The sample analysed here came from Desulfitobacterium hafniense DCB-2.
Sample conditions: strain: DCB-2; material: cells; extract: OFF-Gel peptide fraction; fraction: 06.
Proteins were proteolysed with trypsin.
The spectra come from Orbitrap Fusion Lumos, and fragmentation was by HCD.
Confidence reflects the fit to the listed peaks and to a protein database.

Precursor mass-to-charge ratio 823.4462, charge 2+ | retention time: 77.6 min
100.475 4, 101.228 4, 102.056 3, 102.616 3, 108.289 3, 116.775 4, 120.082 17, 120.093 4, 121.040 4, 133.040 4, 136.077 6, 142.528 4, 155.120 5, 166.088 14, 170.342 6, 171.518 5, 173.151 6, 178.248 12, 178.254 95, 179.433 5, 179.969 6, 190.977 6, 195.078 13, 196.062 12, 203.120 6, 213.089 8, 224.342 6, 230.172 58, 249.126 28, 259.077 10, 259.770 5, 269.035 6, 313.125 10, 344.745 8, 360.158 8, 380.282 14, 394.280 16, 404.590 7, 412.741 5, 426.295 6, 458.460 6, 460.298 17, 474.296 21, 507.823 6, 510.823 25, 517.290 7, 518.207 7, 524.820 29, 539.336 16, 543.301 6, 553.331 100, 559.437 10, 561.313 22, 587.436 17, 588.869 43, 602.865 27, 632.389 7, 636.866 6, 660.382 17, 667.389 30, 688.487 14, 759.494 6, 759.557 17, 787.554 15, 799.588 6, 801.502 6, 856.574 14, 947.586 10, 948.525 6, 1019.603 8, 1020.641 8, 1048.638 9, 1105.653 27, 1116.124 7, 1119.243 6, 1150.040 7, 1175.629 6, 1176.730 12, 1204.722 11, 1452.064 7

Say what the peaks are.
166.088 = y1+ +F; 313.125 = y2+ +M(+15.99); 587.436 = b1+ +(+229.16)-K(+229.16); 688.487 = b2+ +T; 787.554 = b3+ +V; 947.586 = b4+ +C(+57.02); 1048.638 = b5+ +T; 524.820 = b5++; 1105.653 = b6+ +G; 553.331 = b6++; 1204.722 = b7+ +V; 602.865 = b7++; 667.389 = b8++ +E; 249.126 = y2-CH4SO+; 559.437 = a1+; 759.557 = a3+; 1020.641 = a5+; 1176.730 = a7+; 102.056 = immonium E; 120.082 = immonium F; 230.172 = cleaved tag

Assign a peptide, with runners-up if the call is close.
(+229.16)-K(+229.16)TVC(+57.02)TGVEM(+15.99)F [99%]

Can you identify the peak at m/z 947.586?
m/z 947.586 represents b4+, namely the first 4 residues (KTVC), charge 1+.

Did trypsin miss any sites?
1 found, after K1.

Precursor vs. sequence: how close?
Using the theoretical m/z of 823.4383, one obtains an error of +9.6 ppm.

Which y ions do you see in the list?
y1 and y2.